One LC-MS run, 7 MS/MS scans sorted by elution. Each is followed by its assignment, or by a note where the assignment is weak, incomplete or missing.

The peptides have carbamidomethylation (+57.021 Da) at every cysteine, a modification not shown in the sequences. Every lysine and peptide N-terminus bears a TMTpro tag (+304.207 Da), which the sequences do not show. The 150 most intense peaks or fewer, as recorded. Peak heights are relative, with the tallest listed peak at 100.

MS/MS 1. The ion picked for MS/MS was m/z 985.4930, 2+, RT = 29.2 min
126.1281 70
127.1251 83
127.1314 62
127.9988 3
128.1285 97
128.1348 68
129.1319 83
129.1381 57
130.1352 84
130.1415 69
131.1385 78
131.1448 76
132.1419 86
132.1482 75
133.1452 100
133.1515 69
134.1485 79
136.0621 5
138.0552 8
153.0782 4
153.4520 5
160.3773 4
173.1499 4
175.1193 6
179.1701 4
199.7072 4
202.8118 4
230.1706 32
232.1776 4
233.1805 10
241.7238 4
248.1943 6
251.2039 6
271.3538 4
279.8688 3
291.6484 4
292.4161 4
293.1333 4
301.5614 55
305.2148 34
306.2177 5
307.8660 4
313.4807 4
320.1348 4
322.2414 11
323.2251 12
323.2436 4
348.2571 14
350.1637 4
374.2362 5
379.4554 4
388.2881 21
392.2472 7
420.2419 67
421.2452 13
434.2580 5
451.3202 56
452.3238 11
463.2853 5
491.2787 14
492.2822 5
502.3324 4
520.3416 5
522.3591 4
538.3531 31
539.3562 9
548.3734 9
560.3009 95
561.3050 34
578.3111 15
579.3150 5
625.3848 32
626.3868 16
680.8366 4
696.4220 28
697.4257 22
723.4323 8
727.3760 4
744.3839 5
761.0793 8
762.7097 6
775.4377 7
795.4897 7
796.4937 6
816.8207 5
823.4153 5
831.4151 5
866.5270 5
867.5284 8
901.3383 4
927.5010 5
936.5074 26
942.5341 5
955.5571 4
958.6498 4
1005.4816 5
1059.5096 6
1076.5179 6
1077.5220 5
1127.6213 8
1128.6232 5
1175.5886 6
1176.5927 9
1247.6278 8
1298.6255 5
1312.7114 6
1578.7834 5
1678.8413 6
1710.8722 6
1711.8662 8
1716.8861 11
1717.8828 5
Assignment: DASPS[Phospho]SSSAVASSK picked at isotope +1
Est. probability: 70%
Alternative assignments: DAS[Phospho]PSSSSAVASSK picked at isotope +1 (20%)
Fragment assignments for the first candidate: tag reporter = 133.1452, tag reporter = 128.1285, b3-H2O = 560.3009, tag reporter = 132.1419, tag reporter = 130.1352, tag reporter = 127.1251, tag reporter = 129.1319, tag reporter = 134.1485, tag reporter = 131.1385, tag reporter = 131.1448, tag reporter = 132.1482, tag reporter = 126.1281, tag reporter = 130.1415, tag reporter = 133.1515, tag reporter = 128.1348, b1 = 420.2419, tag reporter = 127.1314, tag reporter = 129.1381, y1 = 451.3202, b3-H2O M+1 = 561.3050, whole tag = 305.2148, y3 = 625.3848, y2 = 538.3531, y4 = 696.4220, y4 M+1 = 697.4257, y3 M+1 = 626.3868, b3 = 578.3111, b2 = 491.2787, b1 M+1 = 421.2452, y1 M+1 = 452.3238, y2 M+1 = 539.3562, b10-H3PO4 M+1 = 1176.5927, y6 M+1 = 867.5284, y9 = 1127.6213, y5 = 795.4897, a1 = 392.2472, y5 M+1 = 796.4937, b10-H3PO4 = 1175.5886, b9-H3PO4 = 1076.5179, a2 = 463.2853, y2-H2O = 520.3416, b6-H3PO4 = 831.4151, y6 = 866.5270, whole tag M+1 = 306.2177, b9-H3PO4 M+1 = 1077.5220, b5-H3PO4 = 744.3839, b2 M+1 = 492.2822, b3 M+1 = 579.3150, y9 M+1 = 1128.6232, b8-H3PO4 = 1005.4816

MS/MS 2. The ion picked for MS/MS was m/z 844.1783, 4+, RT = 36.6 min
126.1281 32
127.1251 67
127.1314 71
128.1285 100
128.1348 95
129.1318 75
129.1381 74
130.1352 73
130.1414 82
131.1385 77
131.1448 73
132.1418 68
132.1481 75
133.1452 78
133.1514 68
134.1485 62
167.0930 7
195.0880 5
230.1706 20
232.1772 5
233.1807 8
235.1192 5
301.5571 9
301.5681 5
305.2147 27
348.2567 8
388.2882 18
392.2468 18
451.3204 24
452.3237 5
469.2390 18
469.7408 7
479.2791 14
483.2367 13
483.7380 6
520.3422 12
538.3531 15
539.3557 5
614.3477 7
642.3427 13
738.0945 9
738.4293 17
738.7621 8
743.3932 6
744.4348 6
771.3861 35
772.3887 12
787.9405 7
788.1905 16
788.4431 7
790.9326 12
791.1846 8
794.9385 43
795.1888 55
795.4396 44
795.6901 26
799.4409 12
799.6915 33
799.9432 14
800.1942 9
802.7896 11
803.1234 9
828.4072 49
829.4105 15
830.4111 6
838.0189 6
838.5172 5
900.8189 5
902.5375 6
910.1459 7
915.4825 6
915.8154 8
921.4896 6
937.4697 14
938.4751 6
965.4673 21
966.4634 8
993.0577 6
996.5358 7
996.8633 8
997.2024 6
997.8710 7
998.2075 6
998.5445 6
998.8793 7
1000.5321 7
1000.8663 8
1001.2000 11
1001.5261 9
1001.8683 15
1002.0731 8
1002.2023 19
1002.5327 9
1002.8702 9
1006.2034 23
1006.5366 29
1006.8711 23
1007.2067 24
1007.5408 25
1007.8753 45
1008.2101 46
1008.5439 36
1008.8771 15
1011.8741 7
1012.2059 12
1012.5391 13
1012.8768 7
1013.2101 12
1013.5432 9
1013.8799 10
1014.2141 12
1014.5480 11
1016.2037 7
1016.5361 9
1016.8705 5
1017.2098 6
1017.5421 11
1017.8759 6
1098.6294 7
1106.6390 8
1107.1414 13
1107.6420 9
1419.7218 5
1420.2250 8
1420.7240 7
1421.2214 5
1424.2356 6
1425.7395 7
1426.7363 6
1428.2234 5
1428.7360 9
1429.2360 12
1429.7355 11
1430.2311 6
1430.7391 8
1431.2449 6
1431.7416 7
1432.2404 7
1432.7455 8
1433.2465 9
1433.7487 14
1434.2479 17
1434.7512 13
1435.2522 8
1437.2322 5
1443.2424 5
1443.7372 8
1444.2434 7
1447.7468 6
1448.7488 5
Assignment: SSYEGHPLS[Phospho]EERRPS[Phospho]PKESK picked at isotope +1
Est. probability: 80%
Alternative assignments: SSYEGHPLS[Phospho]EERRPSPKES[Phospho]K picked at isotope +1 (10%); SSYEGHPLSEERRPS[Phospho]PKES[Phospho]K picked at isotope +1 (5%)
Fragment assignments for the first candidate: tag reporter = 128.1285, tag reporter = 128.1348, tag reporter = 130.1414, tag reporter = 133.1452, tag reporter = 131.1385, tag reporter = 132.1481, tag reporter = 129.1318, tag reporter = 129.1381, tag reporter = 131.1448, tag reporter = 130.1352, tag reporter = 127.1314, tag reporter = 133.1514, tag reporter = 132.1418, tag reporter = 127.1251, tag reporter = 134.1485, b5 = 828.4072, b4 = 771.3861, tag reporter = 126.1281, whole tag = 305.2147, y1 = 451.3204, b6 = 965.4673, b1 = 392.2468, y2 = 538.3531, b5 M+1 = 829.4105, a6 = 937.4697, y8-H2O++ = 799.9432, b2 = 479.2791, b3 = 642.3427, b6++ = 483.2367, b4 M+1 = 772.3887, y2-H2O = 520.3422, b6 M+1 = 966.4634, a3 = 614.3477, a6 M+1 = 938.4751, y9-H3PO4++ = 838.0189, b5 M+2 = 830.4111, a4 = 743.3932, y10-H3PO4++ = 902.5375, b6++ M+1 = 483.7380, y1 M+1 = 452.3237, y2 M+1 = 539.3557, y9-H3PO4++ M+1 = 838.5172

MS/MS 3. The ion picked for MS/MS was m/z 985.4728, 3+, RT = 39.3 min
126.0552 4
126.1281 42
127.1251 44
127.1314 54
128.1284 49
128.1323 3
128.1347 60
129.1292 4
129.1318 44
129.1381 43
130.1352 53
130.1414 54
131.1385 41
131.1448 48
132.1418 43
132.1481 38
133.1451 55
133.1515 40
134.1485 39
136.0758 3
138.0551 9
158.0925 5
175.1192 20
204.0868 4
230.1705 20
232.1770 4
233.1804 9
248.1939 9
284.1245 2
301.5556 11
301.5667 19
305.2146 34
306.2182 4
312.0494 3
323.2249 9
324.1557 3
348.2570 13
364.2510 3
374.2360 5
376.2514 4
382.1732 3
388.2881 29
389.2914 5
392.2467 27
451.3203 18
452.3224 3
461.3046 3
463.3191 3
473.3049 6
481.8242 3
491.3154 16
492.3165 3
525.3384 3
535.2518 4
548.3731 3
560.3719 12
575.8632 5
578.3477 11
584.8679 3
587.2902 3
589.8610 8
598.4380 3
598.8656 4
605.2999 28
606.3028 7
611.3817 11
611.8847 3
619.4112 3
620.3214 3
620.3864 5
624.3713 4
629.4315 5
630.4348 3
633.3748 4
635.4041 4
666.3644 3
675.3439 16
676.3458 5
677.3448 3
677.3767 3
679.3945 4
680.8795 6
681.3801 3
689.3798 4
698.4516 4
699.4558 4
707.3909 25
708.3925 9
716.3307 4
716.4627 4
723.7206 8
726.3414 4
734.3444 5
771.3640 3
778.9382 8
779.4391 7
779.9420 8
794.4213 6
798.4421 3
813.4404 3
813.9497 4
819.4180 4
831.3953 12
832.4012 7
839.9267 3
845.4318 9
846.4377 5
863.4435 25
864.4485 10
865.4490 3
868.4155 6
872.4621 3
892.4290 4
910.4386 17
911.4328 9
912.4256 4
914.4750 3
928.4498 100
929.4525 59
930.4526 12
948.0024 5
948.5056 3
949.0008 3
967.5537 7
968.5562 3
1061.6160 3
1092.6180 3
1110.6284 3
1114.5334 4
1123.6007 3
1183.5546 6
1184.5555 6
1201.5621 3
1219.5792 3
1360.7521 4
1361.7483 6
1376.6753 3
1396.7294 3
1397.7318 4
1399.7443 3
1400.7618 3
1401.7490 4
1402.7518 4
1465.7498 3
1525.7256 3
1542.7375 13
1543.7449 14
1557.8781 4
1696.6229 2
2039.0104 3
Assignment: SVSESS[Phospho]PGDS[Phospho]PVKPPEGSSGAAR picked at isotope +1
Est. probability: 99%
Share of listed intensity explained: 72% | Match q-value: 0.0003 | Residues whose order the peaks leave open: S6-S10, P11-V12, G17-A22
Fragment assignments: y10 = 928.4498, tag reporter = 128.1347, y10 M+1 = 929.4525, tag reporter = 133.1451, tag reporter = 130.1414, tag reporter = 127.1314, tag reporter = 130.1352, tag reporter = 128.1284, tag reporter = 131.1448, tag reporter = 127.1251, tag reporter = 129.1318, tag reporter = 132.1418, tag reporter = 129.1381, tag reporter = 126.1281, tag reporter = 131.1385, tag reporter = 133.1515, tag reporter = 134.1485, tag reporter = 132.1481, whole tag = 305.2146, y7 = 605.2999, b1 = 392.2467, b6-H3PO4 = 863.4435, b4 = 707.3909, y1 = 175.1192, y10-H2O = 910.4386, b2 = 491.3154, y10 M+2 = 930.4526, y9 = 831.3953, b3 = 578.3477, b6-H3PO4 M+1 = 864.4485, b4 M+1 = 708.3925, y13++ = 778.9382, y13++ M+2 = 779.9420, y13++ M+1 = 779.4391, y7 M+1 = 606.3028, y9 M+1 = 832.4012, b2-H2O = 473.3049, y11 M+1 = 1361.7483, y11++ = 680.8795, b5 = 794.4213, int(PVK) = 629.4315, y8 = 734.3444, y1-NH3 = 158.0925, y17-H3PO4++ = 948.0024, b4-H2O = 689.3798, y11 = 1360.7521, a4 = 679.3945, whole tag M+1 = 306.2182, tag reporter = 129.1292, y8-H2O = 716.3307, tag reporter = 128.1323, int(PVK) M+1 = 630.4348, b2 M+1 = 492.3165, b6-H3PO4 M+2 = 865.4490, y17-H3PO4++ M+2 = 949.0008, y11++ M+1 = 681.3801, y7-H2O = 587.2902, a1 = 364.2510, int(PPE) = 324.1557, y17-H3PO4++ M+1 = 948.5056, a2 = 463.3191, int(PEG) = 284.1245

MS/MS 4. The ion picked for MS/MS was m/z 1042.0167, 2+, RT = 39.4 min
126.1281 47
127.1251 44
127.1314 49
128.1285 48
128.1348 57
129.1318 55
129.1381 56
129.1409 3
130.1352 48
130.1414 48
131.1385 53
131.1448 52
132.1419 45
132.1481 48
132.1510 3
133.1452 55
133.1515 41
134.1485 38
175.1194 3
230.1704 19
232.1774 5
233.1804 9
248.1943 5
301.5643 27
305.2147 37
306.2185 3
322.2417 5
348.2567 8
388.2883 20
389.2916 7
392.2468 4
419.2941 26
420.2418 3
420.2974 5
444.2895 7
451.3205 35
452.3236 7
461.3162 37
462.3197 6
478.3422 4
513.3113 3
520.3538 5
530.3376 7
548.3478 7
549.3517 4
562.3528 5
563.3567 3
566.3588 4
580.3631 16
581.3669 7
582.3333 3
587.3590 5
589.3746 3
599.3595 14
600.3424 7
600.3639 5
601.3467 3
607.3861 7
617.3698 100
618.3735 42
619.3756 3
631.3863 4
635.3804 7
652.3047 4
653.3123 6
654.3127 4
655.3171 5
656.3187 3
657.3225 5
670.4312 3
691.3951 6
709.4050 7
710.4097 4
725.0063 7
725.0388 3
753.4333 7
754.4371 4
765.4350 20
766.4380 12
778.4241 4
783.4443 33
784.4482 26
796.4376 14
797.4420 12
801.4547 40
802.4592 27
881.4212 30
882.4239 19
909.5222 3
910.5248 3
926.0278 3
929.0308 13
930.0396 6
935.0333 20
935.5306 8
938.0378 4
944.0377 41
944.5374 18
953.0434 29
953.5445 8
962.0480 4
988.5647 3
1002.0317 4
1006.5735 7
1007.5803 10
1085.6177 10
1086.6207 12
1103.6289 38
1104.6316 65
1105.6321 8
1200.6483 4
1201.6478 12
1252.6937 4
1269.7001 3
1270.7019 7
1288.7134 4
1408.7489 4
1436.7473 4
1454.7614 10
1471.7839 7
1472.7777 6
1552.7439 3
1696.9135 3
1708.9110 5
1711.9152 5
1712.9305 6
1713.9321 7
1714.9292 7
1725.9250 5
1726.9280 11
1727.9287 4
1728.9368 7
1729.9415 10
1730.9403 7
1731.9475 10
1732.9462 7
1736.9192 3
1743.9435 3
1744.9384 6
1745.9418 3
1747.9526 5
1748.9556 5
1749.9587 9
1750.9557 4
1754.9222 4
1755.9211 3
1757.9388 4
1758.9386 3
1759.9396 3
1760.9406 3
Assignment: RSS[Phospho]PS[Phospho]PPLSEEK picked at isotope +1
Est. probability: 98%
Share of listed intensity explained: 64% | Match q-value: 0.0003 | Residues whose order the peaks leave open: S3-S5
Fragment assignments: b3-H3PO4 = 617.3698, y7 M+1 = 1104.6316, tag reporter = 128.1348, tag reporter = 129.1381, tag reporter = 133.1452, tag reporter = 129.1318, tag reporter = 131.1385, tag reporter = 131.1448, tag reporter = 127.1314, tag reporter = 128.1285, tag reporter = 130.1352, tag reporter = 130.1414, tag reporter = 132.1481, tag reporter = 126.1281, tag reporter = 132.1419, tag reporter = 127.1251, b3-H3PO4 M+1 = 618.3735, tag reporter = 133.1515, tag reporter = 134.1485, y7 = 1103.6289, b1 = 461.3162, whole tag = 305.2147, y1 = 451.3205, b5-H3PO4 = 881.4212, b5-H3PO4 M+1 = 882.4239, y2 = 580.3631, y4 = 796.4376, y7-H2O M+1 = 1086.6207, y4 M+1 = 797.4420, y7-H2O = 1085.6177, y6 M+1 = 1007.5803, y7 M+2 = 1105.6321, b2 = 548.3478, y6 = 1006.5735, y3 = 709.4050, y2 M+1 = 581.3669, y9-H3PO4 M+1 = 1270.7019, b2-H2O = 530.3376, y1 M+1 = 452.3236, int(PPLSEE) = 653.3123, b1 M+1 = 462.3197, y3-H2O = 691.3951, a2 = 520.3538, y2-H2O = 562.3528, int(PPLSEE) M+1 = 654.3127, y4-H2O = 778.4241, y3 M+1 = 710.4097, b2 M+1 = 549.3517, y5 = 909.5222, y6-H2O = 988.5647, tag reporter = 132.1510, tag reporter = 129.1409, whole tag M+1 = 306.2185, y5 M+1 = 910.5248, y2-H2O M+1 = 563.3567, y9-H3PO4 = 1269.7001, b3-H3PO4 M+2 = 619.3756

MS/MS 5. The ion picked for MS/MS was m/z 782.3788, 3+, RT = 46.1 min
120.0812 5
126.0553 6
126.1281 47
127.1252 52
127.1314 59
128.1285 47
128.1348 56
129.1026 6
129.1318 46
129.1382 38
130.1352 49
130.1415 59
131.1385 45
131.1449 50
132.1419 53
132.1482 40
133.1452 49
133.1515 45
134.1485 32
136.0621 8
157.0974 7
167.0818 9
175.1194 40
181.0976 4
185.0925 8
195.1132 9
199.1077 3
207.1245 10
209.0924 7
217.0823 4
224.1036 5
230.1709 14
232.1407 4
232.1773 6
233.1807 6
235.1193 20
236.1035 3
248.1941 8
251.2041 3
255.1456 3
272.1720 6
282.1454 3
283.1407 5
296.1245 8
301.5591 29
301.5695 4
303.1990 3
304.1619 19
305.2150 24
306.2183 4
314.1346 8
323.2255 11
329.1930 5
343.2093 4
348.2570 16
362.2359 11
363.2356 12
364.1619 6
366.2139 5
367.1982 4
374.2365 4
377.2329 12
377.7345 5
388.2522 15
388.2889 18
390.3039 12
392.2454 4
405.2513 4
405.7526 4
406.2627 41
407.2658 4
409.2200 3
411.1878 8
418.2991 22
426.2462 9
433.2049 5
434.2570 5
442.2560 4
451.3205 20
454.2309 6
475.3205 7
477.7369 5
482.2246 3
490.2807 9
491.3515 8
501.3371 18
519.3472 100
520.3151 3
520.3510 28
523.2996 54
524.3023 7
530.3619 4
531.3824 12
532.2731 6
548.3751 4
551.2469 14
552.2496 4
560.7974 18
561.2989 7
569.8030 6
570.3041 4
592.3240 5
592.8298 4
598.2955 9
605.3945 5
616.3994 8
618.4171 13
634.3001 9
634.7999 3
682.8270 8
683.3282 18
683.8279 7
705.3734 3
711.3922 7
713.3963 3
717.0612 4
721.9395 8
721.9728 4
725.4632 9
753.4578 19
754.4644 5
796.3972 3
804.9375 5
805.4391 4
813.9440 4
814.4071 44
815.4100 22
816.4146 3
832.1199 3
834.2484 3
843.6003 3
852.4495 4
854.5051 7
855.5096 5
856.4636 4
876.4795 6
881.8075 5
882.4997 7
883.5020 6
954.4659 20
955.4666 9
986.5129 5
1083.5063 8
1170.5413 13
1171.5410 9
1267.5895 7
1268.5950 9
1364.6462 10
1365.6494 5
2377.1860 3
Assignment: TLPHEPPSEAS[Phospho]PGQVEER picked at isotope +1
Est. probability: 99%
Share of listed intensity explained: 68% | Residues whose order the peaks leave open: P7-S11, P12-Q14
Fragment assignments: b2 = 519.3472, tag reporter = 130.1415, tag reporter = 127.1314, tag reporter = 128.1348, tag reporter = 132.1419, tag reporter = 127.1252, tag reporter = 131.1449, tag reporter = 130.1352, tag reporter = 133.1452, tag reporter = 126.1281, tag reporter = 128.1285, tag reporter = 129.1318, tag reporter = 131.1385, tag reporter = 133.1515, y7 = 814.4071, b1 = 406.2627, tag reporter = 132.1482, y1 = 175.1194, tag reporter = 129.1382, tag reporter = 134.1485, b2 M+1 = 520.3510, whole tag = 305.2150, y7 M+1 = 815.4100, y9-H3PO4 = 954.4659, y2 = 304.1619, b4 = 753.4578, b2-H2O = 501.3371, y13-H3PO4++ M+1 = 683.3282, y11-H3PO4 = 1170.5413, b4++ = 377.2329, y13-H3PO4 = 1364.6462, y12-H3PO4 M+1 = 1268.5950, y12-H3PO4++ = 634.3001, y11-H3PO4 M+1 = 1171.5410, y9-H3PO4 M+1 = 955.4666, b6++ = 490.2807, a4 = 725.4632, y13-H3PO4++ = 682.8270, y10-H3PO4 = 1083.5063, int(EPPS) = 411.1878, int(PSE) = 314.1346, int(PSE-H2O) = 296.1245, b3 = 616.3994, a2 = 491.3515, y13-H3PO4++ M+2 = 683.8279, b5 = 882.4997, y12-H3PO4 = 1267.5895, a5 = 854.5051, y4 = 532.2731, int(PHE) = 364.1619, b5 M+1 = 883.5020, y3 = 433.2049, b4++ M+1 = 377.7345, b4 M+1 = 754.4644, y13-H3PO4 M+1 = 1365.6494, int(PGQ) = 283.1407, y9-H3PO4++ = 477.7369, a5 M+1 = 855.5096, whole tag M+1 = 306.2183, b1 M+1 = 407.2658, int(PPSEA) = 482.2246, y7 M+2 = 816.4146, y12-H3PO4++ M+1 = 634.7999, y7-H2O = 796.3972, int(PPS) = 282.1454

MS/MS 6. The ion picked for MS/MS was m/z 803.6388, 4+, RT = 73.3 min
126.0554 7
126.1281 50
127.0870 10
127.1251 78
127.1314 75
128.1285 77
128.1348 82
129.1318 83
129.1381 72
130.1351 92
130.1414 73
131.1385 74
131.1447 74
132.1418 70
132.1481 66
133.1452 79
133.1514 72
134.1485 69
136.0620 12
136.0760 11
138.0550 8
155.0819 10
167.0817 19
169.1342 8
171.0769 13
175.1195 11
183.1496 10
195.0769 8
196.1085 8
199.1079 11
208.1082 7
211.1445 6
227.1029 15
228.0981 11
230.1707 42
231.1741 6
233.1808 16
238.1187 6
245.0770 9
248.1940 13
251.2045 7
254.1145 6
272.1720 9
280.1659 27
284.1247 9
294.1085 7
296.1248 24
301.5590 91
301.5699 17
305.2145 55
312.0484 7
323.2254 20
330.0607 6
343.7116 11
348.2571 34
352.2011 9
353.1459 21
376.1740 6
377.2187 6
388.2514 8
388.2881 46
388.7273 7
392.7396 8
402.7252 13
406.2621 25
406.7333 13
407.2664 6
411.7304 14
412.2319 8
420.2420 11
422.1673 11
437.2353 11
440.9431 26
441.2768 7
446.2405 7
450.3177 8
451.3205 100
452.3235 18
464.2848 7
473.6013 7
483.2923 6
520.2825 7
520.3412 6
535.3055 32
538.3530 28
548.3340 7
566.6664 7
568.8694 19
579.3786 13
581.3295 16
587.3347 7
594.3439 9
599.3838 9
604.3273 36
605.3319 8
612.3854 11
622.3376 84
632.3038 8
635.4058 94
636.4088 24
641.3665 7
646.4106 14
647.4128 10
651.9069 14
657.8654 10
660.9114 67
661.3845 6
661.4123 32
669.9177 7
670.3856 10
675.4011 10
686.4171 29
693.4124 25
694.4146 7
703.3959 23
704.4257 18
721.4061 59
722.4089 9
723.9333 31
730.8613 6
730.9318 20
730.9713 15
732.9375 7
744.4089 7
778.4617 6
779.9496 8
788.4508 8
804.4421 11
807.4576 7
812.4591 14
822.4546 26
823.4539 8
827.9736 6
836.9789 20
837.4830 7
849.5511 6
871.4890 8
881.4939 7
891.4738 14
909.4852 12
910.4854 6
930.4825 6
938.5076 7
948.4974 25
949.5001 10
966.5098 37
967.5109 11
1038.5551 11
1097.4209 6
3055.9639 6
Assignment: TESVTSGPLS[Phospho]PEGS[Phospho]PSKS[Phospho]PSK
Est. probability: 98%
Share of listed intensity explained: 64% | Residues whose order the peaks leave open: P8-S14, P15-S18
Fragment assignments: y1 = 451.3205, y3 = 635.4058, tag reporter = 130.1351, b3 = 622.3376, tag reporter = 129.1318, tag reporter = 128.1348, tag reporter = 133.1452, tag reporter = 127.1251, tag reporter = 128.1285, tag reporter = 127.1314, tag reporter = 131.1447, tag reporter = 131.1385, tag reporter = 130.1414, tag reporter = 133.1514, tag reporter = 129.1381, tag reporter = 132.1418, tag reporter = 134.1485, y7-H3PO4++ = 660.9114, tag reporter = 132.1481, b4 = 721.4061, whole tag = 305.2145, tag reporter = 126.1281, b7 = 966.5098, b3-H2O = 604.3273, b2 = 535.3055, y7-H3PO4++ M+1 = 661.4123, y2 = 538.3530, b5 = 822.4546, b1 = 406.2621, b7-H2O = 948.4974, a4 = 693.4124, y3 M+1 = 636.4088, b4-H2O = 703.3959, y5-H3PO4++ = 568.8694, y1 M+1 = 452.3235, y4-H3PO4 = 704.4257, b6-H2O = 891.4738, b6 = 909.4852, b7 M+1 = 967.5109, y6-H3PO4++ = 612.3854, b7-H2O M+1 = 949.5001, int(PEG) = 284.1247, b4 M+1 = 722.4089, a3 = 594.3439, b5 M+1 = 823.4539, b3-H2O M+1 = 605.3319, a4 M+1 = 694.4146, a6 = 881.4939, y8-H3PO4++ = 744.4089, y7+++ = 473.6013, a7 = 938.5076, b1 M+1 = 407.2664, y2-H2O = 520.3412, b6 M+1 = 910.4854

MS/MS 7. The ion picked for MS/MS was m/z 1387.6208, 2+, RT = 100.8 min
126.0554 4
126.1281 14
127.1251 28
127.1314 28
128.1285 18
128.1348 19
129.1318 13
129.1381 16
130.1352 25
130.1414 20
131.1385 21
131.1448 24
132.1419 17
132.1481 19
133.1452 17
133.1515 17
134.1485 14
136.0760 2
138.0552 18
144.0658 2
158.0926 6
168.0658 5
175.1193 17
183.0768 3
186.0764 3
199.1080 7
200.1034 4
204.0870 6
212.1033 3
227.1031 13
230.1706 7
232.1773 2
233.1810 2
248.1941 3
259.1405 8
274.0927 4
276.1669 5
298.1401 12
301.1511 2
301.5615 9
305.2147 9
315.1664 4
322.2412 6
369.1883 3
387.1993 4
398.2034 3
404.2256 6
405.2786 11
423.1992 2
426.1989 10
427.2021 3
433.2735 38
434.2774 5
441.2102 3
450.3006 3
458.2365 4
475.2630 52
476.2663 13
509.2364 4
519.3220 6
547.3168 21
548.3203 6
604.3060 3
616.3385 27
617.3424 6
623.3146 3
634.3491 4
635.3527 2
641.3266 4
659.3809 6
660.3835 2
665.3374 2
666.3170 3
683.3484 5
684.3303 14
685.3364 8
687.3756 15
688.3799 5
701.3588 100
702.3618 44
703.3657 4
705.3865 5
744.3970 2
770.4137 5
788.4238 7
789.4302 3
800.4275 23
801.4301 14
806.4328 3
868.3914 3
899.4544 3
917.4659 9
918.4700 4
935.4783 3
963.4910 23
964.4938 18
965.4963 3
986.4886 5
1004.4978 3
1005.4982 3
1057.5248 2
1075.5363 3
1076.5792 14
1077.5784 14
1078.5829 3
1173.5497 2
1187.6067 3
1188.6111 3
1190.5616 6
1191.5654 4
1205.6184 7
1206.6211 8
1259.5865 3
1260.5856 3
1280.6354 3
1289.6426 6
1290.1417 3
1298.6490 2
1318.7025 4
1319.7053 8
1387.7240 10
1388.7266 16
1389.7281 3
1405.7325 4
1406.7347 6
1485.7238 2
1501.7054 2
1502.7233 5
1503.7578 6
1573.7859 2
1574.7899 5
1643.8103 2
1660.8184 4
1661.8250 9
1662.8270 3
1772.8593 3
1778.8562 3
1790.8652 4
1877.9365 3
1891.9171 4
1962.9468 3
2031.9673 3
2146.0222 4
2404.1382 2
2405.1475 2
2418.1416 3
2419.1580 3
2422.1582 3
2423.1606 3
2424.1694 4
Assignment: QNSATES[Phospho]ADS[Phospho]IEIYVPEAQTR picked at isotope +1
Est. probability: 75%
Alternative assignments: QNSAT[Phospho]ESADS[Phospho]IEIYVPEAQTR picked at isotope +1 (20%)
Fragment assignments for the first candidate: y6 = 701.3588, y4 = 475.2630, y6 M+1 = 702.3618, b1 = 433.2735, tag reporter = 127.1314, tag reporter = 127.1251, b3-H2O = 616.3385, tag reporter = 130.1352, tag reporter = 131.1448, y8 = 963.4910, y7 = 800.4275, b2 = 547.3168, tag reporter = 131.1385, tag reporter = 130.1414, tag reporter = 132.1481, tag reporter = 128.1348, tag reporter = 128.1285, y8 M+1 = 964.4938, tag reporter = 132.1419, tag reporter = 133.1452, y1 = 175.1193, tag reporter = 133.1515, tag reporter = 129.1381, b4-H2O = 687.3756, y7 M+1 = 801.4301, tag reporter = 126.1281, y9 = 1076.5792, tag reporter = 134.1485, y6-NH3 = 684.3303, y9 M+1 = 1077.5784, tag reporter = 129.1318, int(PE) = 227.1031, y4 M+1 = 476.2663, int(PEA) = 298.1401, a1 = 405.2786, int(PEAQ) = 426.1989, b6-H2O = 917.4659, whole tag = 305.2147, y6-NH3 M+1 = 685.3364, y11 M+1 = 1319.7053, y10 M+1 = 1206.6211, y2-NH3 = 259.1405, y10 = 1205.6184, int(PE-CO) = 199.1080, b5-H2O = 788.4238, y1-NH3 = 158.0926, b9-H3PO4 = 1190.5616, b3-H2O M+1 = 617.3424, a2 = 519.3220, y3 = 404.2256, b2 M+1 = 548.3203, y2 = 276.1669, y6-H2O = 683.3484, b4 = 705.3865, b1 M+1 = 434.2774, y14-H3PO4 M+1 = 1574.7899, b4-H2O M+1 = 688.3799, b6-H2O M+1 = 918.4700, b3 = 634.3491, y11 = 1318.7025, y6 M+2 = 703.3657, int(AQ) = 200.1034, b9-H3PO4 M+1 = 1191.5654, y4-NH3 = 458.2365, y3-NH3 = 387.1993, y10-H2O M+1 = 1188.6111, y8 M+2 = 965.4963, b7-H3PO4 = 1004.4978, b6 = 935.4783, b7-H3PO4 M+1 = 1005.4982, y10-H2O = 1187.6067, int(PEAQ) M+1 = 427.2021, y5 = 604.3060, b5 = 806.4328, b8-H3PO4 = 1075.5363, b5-H2O M+1 = 789.4302, y9 M+2 = 1078.5829, immonium Y = 136.0760, int(AQT) = 301.1511, b3 M+1 = 635.3527, y14-H3PO4 = 1573.7859

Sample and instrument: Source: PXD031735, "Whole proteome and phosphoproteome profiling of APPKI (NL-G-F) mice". Organism(s): Mus musculus. The sample: material: brain. Digestion enzyme: trypsin. The spectra come from Q Exactive HF, and fragmentation was by HCD.